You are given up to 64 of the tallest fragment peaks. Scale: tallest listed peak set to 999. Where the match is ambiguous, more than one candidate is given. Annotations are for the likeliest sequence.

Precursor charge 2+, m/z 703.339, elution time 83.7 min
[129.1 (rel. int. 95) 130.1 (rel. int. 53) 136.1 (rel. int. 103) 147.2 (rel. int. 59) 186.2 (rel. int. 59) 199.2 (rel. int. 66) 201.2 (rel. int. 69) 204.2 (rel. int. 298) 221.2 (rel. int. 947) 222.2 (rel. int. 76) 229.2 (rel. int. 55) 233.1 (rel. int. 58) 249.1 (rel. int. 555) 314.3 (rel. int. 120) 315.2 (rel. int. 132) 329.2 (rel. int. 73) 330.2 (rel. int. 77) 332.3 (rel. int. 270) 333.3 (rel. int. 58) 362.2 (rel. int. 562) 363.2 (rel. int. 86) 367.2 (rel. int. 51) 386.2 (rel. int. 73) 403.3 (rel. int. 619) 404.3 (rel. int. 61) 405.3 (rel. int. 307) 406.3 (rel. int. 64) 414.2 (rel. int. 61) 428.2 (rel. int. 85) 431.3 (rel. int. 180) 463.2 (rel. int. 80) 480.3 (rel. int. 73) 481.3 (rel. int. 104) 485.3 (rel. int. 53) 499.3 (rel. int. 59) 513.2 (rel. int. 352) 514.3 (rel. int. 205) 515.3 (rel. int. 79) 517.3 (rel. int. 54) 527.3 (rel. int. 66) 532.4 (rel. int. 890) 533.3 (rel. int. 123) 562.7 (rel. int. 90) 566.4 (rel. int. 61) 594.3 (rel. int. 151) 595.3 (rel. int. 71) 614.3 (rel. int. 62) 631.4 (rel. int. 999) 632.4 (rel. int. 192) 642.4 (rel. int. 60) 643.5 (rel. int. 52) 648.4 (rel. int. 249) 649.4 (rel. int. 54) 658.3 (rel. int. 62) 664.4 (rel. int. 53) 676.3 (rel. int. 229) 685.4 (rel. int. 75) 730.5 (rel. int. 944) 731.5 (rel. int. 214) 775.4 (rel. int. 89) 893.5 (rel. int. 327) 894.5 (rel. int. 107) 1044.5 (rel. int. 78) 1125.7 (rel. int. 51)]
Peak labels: y1 147.2, y2 204.2, y3 332.3, y4 403.3, y5 532.4, y6 631.4, y7 730.5, y8 893.5, y9 1044.5, b2 249.1, b3 362.2, b4 513.2, b5 676.3, b6 775.4, y1-H2O 129.1, y2-H2O 186.2, y3-H2O 314.3, y3-NH3 315.2, y4-NH3 386.2, y6-NH3 614.3, b5-H2O 658.3, a2 221.2, a4 485.3, a5 648.4, Imm-Y 136.1, b3 iso1 363.2, y4 iso1 404.3, y5 iso1 533.3, y6 iso1 632.4, y7 iso1 731.5, y8 iso1 894.5
Best candidate: TFLC(+47.98)YVVEAQGK, 90%
Modified residues: trioxidation on C4
Calculated mass: 1404.6595 Da
Intensity explained: 76%
Backbone bonds with an ion: 10 of 11
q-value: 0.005
Source protein: C->U-editing enzyme APOBEC-2 (APOBEC2, Q9Y235)
Position in protein: 68-79
Precursor neutral mass: 1404.663 Da
Order not shown by the fragments: T1-F2

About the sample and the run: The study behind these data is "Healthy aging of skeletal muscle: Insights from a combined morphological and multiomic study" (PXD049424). Sample: Homo sapiens. Sample conditions: material: skeletal muscle biopsy; clinical group: healthy (no neuromuscular disorder); extract: whole tissue protein lysate, tryptic digest. The proteins had been digested by trypsin. Measured on Orbitrap Fusion Lumos (HCD). Fragment m/z values are accurate only to about 0.5.